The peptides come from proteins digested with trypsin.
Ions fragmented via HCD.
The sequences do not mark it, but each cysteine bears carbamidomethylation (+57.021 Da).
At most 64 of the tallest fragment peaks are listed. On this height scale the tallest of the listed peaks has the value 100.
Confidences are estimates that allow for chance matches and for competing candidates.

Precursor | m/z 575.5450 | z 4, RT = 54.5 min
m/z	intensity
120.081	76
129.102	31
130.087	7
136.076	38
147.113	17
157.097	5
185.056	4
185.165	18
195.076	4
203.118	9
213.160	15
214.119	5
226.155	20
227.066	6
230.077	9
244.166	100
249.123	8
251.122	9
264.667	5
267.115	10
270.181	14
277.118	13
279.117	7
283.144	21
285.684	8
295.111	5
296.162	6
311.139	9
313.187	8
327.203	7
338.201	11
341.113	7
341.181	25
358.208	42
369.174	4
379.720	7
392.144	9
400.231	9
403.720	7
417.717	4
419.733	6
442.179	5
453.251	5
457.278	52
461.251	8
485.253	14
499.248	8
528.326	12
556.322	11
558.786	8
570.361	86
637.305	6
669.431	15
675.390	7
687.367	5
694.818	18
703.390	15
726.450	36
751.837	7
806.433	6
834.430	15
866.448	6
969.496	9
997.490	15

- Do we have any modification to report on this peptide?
  No.

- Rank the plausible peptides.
  RKDGVFMYFEDNAGVIVNPK (99%)

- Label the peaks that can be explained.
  [(147.113, "y1"), (244.166, "y2"), (358.208, "y3"), (457.278, "y4"), (570.361, "y5"), (285.684, "y5 2+"), (669.431, "y6"), (726.450, "y7"), (400.231, "b3"), (556.322, "b5"), (703.390, "b6"), (834.430, "b7"), (417.717, "b7 2+"), (997.490, "b8"), (499.248, "b8 2+"), (637.305, "b10 2+"), (694.818, "b11 2+"), (751.837, "b12 2+"), (129.102, "y1-H2O"), (130.087, "y1-NH3"), (226.155, "y2-H2O"), (341.181, "y3-NH3"), (528.326, "a5"), (675.390, "a6"), (806.433, "a7"), (969.496, "a8"), (157.097, "GV internal"), (185.165, "VI-CO internal"), (213.160, "VI internal"), (214.119, "VN internal"), (230.077, "DN internal"), (249.123, "FE-CO internal"), (251.122, "FM-CO internal"), (267.115, "MY-CO internal"), (270.181, "GVI internal"), (277.118, "FE internal"), (279.117, "FM internal"), (283.144, "YF-CO internal"), (295.111, "MY internal"), (311.139, "YF internal"), (327.203, "IVN internal"), (392.144, "FED internal"), (442.179, "FMY internal"), (120.081, "F immonium"), (136.076, "Y immonium")]

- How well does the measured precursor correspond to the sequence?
  Calc. m/z 575.5439, error +1.8 ppm.